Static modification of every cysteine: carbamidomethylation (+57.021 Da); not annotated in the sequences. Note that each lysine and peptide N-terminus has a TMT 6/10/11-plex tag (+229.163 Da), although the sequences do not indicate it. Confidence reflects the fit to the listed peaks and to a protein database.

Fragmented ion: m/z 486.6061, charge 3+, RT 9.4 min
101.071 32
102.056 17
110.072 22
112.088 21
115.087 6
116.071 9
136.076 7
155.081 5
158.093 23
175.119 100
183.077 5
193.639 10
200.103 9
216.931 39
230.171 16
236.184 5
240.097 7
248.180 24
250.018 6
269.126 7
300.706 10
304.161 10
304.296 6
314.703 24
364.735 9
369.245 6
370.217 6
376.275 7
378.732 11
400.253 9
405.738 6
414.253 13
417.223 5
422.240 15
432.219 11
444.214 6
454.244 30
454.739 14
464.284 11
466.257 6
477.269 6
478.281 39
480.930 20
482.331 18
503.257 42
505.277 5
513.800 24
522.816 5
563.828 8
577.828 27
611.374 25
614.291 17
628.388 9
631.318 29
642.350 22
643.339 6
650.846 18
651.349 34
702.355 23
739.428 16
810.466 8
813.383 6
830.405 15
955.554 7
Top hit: RLEQAQAQER
Certainty: 0.99
Modifications: only the fixed ones; Formula: C57[13C]4H105N20[15N]O20; Calculated mass: 1456.7949 Da; Precursor error: +1.1 ppm; Explained intensity: 64%; Bonds covered: 8 of 9; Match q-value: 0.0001; Observed mass: 1456.796 Da; Order not shown by the fragments: L2-E3
Peak annotations: 101.071 [imm Q]; 102.056 [imm E]; 112.088 [imm R-NH3]; 158.093 [y1-NH3]; 175.119 [y1]; 193.639 [b1(2+)]; 200.103 [internal QA]; 230.171 [whole tag]; 304.161 [y2]; 314.703 [b3(2+)]; 370.217 [b4-NH3(2+)]; 378.732 [b4(2+)]; 405.738 [b5-NH3(2+)]; 414.253 [b5(2+)]; 432.219 [y3]; 478.281 [b6(2+)]; 480.930 [parent-NH3(3+)]; 482.331 [b2-NH3]; 503.257 [y4]; 513.800 [b7(2+)]; 577.828 [b8(2+)]; 611.374 [b3-NH3]; 614.291 [y5-NH3]; 631.318 [y5]; 642.350 [b9(2+)]; 702.355 [y6]; 739.428 [b4-NH3]; 810.466 [b5-NH3]; 813.383 [y7-NH3]; 830.405 [y7]; 955.554 [b6]

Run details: Sample: Rattus norvegicus. Recorded for this sample: material: adenohypophysis; multiplexed conditions: negative control and GnRH (gonadorelin) treated. Protease: trypsin. The instrument was Q Exactive HF, and the fragmentation method was HCD.